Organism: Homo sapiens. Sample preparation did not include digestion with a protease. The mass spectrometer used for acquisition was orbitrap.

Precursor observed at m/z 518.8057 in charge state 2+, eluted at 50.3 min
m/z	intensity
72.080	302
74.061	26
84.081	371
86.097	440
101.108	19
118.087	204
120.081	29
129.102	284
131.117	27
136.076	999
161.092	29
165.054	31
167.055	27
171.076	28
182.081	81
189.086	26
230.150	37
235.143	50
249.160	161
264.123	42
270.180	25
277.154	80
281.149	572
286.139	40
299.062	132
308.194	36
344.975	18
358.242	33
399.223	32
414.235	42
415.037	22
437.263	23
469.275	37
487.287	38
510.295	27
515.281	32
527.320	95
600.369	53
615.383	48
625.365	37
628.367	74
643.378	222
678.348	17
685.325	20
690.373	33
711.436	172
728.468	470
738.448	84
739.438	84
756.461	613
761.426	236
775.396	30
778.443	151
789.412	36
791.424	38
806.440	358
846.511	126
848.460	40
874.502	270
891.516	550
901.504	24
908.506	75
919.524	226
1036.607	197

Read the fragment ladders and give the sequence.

Charge 2+ and m/z 518.8057 put the neutral mass of the precursor at 1035.597 Da.

Start at 19.018 (water plus a proton) and follow the y series from the C-terminus:
y1 118.087: +99.069 = V
y2 281.149: +163.062 = Y
y(n) 908.506: +627.357 = an unread stretch
Subtract the last y ion from the whole peptide (MH+): 128.10 = K

b series, N-terminal end first, starting from the mass of a proton (1.007):
b2 230.150: +229.143 = a gap that could be K + T
b3 358.242: +128.092 = K
b4 487.287: +129.045 = E
b(n) 643.378: +156.091 = a gap that could be R, or G + V
b(n) 756.461: +113.083 = L/I
b(n) 919.524: +163.063 = Y
Difference between MH+ less water and the last b ion: 99.07 = V

Joining the ladders at b 230.150 and y 908.506: 101.04 = T

From these steps alone: KTKE{156.091}LYV. Read L as L or I.

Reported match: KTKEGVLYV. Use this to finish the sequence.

156.091: GV, 156.090 by calculation
Its calculated mass is 1035.596 Da, and the precursor gives 1035.597.

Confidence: very high, 99%
Interpreted peaks: {"72.080": "immonium V", "74.061": "immonium T", "84.081": "immonium K-NH3", "86.097": "immonium L/I", "101.108": "a1", "118.087": "y1", "136.076": "immonium Y", "230.150": "b2", "235.143": "b4-H2O 2+", "249.160": "int. LY-CO", "270.180": "int. GVL", "277.154": "int. LY", "281.149": "y2", "286.139": "int. EGV", "358.242": "b3", "399.223": "int. EGVL", "414.235": "int. KEGV", "469.275": "b4-H2O", "487.287": "b4", "510.295": "precursor-NH3 2+", "615.383": "a6", "625.365": "b6-H2O", "643.378": "b6", "728.468": "a7", "738.448": "b7-H2O", "739.438": "b7-NH3", "756.461": "b7", "908.506": "y8", "919.524": "b8", "1036.607": "precursor"}